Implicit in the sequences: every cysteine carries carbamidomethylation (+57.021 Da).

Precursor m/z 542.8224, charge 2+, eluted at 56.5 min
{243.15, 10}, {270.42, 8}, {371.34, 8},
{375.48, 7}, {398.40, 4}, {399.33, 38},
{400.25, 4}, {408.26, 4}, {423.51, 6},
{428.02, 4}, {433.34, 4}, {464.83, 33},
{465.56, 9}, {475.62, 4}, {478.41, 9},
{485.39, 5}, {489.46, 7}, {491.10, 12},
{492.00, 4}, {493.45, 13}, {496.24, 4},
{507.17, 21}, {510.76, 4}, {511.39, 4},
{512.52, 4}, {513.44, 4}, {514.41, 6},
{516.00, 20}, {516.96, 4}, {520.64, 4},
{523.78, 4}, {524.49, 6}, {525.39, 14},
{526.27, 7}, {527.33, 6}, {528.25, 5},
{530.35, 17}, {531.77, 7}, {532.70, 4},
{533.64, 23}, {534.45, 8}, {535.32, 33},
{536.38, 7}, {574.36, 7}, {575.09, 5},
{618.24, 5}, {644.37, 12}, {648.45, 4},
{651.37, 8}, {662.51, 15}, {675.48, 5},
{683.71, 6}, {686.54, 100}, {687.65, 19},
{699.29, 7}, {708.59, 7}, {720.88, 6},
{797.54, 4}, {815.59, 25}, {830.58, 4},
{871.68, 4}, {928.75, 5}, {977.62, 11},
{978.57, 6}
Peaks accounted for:
375.48 y3
686.54 y6
815.59 y7
928.75 y8
464.83 y8^2+
399.33 b4
496.24 b5
478.41 b5-18
371.34 a4
400.25 b4 13C
687.65 y6 13C
Best match: GVLEPLTSLR
Certainty: 0.99
Precursor mass error: +1.3 ppm | Share of listed intensity explained: 37% | Backbone bonds with an ion: 5 of 9 | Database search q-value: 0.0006 | Taxon: Mus musculus | Neutral mass: 1083.630 Da | Stretches of unproven order: G1-V2, L6-T7, S8-R10

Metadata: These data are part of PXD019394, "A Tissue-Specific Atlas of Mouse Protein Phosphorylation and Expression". The sample derives from Mus musculus. Experimental condition: run type: fraction series; material: brain; extract: whole proteome, in-gel tryptic digest; fraction: 3. The protease here was trypsin. These are CID spectra acquired on LTQ Orbitrap. Fragment tolerance: 0.5 m/z.